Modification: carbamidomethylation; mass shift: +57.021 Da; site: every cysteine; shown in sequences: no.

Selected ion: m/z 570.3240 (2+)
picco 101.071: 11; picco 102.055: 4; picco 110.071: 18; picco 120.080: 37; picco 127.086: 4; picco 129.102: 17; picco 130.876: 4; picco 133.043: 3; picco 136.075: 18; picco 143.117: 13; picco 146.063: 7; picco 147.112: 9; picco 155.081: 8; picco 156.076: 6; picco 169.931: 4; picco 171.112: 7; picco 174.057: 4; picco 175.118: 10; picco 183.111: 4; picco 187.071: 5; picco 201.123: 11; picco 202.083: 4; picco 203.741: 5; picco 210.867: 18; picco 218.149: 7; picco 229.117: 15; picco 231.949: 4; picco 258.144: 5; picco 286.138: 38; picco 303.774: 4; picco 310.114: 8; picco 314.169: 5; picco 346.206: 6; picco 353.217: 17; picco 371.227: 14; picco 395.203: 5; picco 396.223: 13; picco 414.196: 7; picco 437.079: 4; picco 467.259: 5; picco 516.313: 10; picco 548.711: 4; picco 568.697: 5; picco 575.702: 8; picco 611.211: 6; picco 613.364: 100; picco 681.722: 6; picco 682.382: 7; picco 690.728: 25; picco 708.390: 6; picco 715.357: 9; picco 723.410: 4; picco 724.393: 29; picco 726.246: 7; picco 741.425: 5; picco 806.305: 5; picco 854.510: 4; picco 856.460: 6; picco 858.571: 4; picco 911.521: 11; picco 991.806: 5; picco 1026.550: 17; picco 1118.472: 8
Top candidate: IDGLQPGLQAK
Probability: 0.99
Close rivals: nothing close
Precursor error: -1.0 ppm; Bonds covered: 9 of 10; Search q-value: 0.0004; From protein: Microtubule-associated protein 1B-like (LOC116297751, A0A6P8IAZ9); Residues: 383-393; Measured neutral mass: 1138.633 Da; Order not fixed by the main ion series: G7-L8
Assignments: 101.071 = imm Q, 129.102 = y1-18, 147.112 = y1, 201.123 = a2, 218.149 = y2, 229.117 = b2, 258.144 = a3, 286.138 = b3, 346.206 = y3, 396.223 = internal GLQP, 414.196 = internal DGLQ, 467.259 = internal PGLQA, 516.313 = y5, 613.364 = y6, 724.393 = y7-17, 741.425 = y7, 854.510 = y8, 911.521 = y9, 1026.550 = y10

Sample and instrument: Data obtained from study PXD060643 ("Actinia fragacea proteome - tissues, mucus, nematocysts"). The sample analysed here came from Actinia fragacea. Sample details: extract: SDT buffer protein extract, trypsin digest. Peptides were generated by digestion with trypsin. Instrument: Q Exactive HF (fragmentation by HCD).